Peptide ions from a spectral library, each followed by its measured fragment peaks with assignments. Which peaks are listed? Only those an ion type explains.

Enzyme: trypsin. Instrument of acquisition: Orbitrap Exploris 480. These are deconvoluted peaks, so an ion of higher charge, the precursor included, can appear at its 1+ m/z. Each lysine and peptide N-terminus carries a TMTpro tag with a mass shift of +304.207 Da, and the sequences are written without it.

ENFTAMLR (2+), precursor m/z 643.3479
112.086;34 imm. R-NH3
120.080;62 imm. F
158.092;63 y1-NH3
175.118;440 y1
271.175;75 y2-NH3
288.202;30 y2
402.215;37 y3-NH3
434.255;60 b1
490.279;45 y4
548.298;100 b2
591.326;30 y5
695.366;81 b3
738.394;38 y6
778.402;135 b4-H2O
796.412;117 b4
835.409;43 y7-NH3
849.436;42 b5-H2O
852.436;202 y7
867.449;211 b5
998.490;111 b6
1285.684;999 precursor
Assignment confidence: high, 99%